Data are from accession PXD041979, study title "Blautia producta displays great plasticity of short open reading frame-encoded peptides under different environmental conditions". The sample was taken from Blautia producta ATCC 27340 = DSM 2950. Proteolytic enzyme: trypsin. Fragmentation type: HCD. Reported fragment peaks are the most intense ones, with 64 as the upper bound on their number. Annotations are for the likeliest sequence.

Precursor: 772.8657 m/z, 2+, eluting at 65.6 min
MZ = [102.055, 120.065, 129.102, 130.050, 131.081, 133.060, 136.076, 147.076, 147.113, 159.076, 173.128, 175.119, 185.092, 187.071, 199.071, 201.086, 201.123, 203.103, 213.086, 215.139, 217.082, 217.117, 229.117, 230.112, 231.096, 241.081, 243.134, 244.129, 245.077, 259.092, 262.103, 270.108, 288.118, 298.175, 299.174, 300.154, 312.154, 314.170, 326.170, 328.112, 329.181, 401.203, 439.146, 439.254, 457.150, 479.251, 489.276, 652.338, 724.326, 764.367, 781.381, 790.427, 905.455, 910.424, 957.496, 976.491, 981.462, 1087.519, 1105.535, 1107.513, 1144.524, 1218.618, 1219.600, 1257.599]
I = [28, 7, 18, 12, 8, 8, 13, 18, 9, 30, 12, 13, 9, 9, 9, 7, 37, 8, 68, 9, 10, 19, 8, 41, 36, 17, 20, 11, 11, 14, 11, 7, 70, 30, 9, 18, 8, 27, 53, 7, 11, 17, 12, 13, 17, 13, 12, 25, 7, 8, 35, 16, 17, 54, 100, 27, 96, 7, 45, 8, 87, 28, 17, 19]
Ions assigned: {"y1 +R": 175.119, "y5": 489.276, "y6 +Y": 652.338, "y7 +E": 781.381, "y8 +E": 910.424, "y9 +A": 981.462, "y10 +Y": 1144.524, "y11 +L": 1257.599, "b2 +TG": 159.076, "b3 +E": 288.118, "b4 +L": 401.203, "b3-18": 270.108, "a2": 131.081, "int GEL": 300.154, "immonium E": 102.055, "immonium Y": 136.076}
Proposed peptides:
1. TGELYAEEYGSGIR	99%
Mods: none; Formula: C67H101N17O25; Theoretical neutral mass: 1543.7155 Da; Error: +0.9 ppm; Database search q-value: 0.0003; Taxon: Blautia producta; Neutral mass: 1543.717 Da; Residues whose order the peaks leave open: T1-G2, G10-I13